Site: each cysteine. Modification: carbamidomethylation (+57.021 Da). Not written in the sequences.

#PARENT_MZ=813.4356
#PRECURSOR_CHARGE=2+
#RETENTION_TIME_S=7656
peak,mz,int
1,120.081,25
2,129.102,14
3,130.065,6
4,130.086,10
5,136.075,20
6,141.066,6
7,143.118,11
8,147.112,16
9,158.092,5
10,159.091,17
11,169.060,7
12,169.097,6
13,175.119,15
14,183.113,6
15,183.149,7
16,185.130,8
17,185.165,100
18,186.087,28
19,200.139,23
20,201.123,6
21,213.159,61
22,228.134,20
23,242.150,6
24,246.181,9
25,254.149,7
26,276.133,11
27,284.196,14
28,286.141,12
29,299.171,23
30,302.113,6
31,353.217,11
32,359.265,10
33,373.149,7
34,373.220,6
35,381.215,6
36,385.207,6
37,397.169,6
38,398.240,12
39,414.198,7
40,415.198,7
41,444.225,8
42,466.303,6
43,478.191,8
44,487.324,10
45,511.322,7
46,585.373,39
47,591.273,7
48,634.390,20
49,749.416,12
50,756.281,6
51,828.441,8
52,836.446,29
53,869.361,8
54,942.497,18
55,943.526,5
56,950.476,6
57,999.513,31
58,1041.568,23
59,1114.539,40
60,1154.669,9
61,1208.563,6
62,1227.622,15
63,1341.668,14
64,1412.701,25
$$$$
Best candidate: VADWLVQNDPSLLR
Est. probability: 0.90
Chemical formula: C73H116N20O22 | Calculated monoisotopic mass: 1624.8573 Da | Matched intensity: 16% | Backbone bonds with an ion: 6 of 13 | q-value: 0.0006 | Neutral mass: 1624.857 Da | Residues whose order the peaks leave open: V1-D3, Q7-D9, P10-L13
Interpreted peaks: y1+ at 175.119; y5+ at 585.373; y8+ at 942.497; y9+ at 1041.568; y10+ at 1154.669; b3+ at 286.141; y1-NH3+ at 158.092; b11-NH3+ at 1208.563; a2+ at 143.118; imm W at 159.091
Apparently also in the isolation window: VIANLDYSDFQIVK, 2+, precursor 812.93. Ions: y1+ at 147.112; b2+ at 213.159; y2+ at 246.181; b3+ at 284.196; y3+ at 359.265; b4+ at 398.240; y4+ at 487.324; b5+ at 511.322; y5+ at 634.390; y6+ at 749.416; y7+ at 836.446; y8+ at 999.513; y9+ at 1114.539; y10+ at 1227.622; y11+ at 1341.668; y12+ at 1412.701

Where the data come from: Species sampled: Mus musculus. Recorded for this sample: genotype: wild type. The digesting enzyme was trypsin. The fragmentation method was HCD, and the measurements were made on Q Exactive Plus.